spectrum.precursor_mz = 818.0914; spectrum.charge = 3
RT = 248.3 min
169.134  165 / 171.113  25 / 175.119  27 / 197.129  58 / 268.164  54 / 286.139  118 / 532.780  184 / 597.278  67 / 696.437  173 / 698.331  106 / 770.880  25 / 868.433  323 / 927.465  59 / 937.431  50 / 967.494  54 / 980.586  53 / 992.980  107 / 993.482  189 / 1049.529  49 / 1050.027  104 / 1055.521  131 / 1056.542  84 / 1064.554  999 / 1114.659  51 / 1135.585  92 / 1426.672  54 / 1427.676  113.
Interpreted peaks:
ion	m/z
y1 +R	175.119
y5	597.278
y6 +T	698.331
y8 +GL	868.433
y9 +V	967.494
y10 +P	1064.554
y10++	532.780
y11 +A	1135.585
b8	937.431
internal PV-CO	169.134
internal VA	171.113
internal PV	197.129
internal PVA	268.164
ID: LFDETLSMPVALAPVGLTGMYAR (90%)
Mods: none
Chemical formula: C111H178N26O32S2
Monoisotopic mass: 2451.2542 Da
Backbone bonds with an ion: 8 of 22
Protein match: L-lactate dehydrogenase (lldD, Q88DT3)

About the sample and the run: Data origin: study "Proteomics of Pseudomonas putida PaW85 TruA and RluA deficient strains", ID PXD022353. The sample is from Pseudomonas putida KT2440. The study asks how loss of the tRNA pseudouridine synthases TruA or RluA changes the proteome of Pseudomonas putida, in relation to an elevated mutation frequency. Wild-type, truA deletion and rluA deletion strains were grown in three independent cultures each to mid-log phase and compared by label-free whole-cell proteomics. Sample details: strain: PaW85 (KT2440 isogenic); material: whole cells; genotype: wild type; medium: M9 glucose + casamino acids; time: mid-log phase. The protease here was trypsin. Acquired on LTQ Orbitrap XL.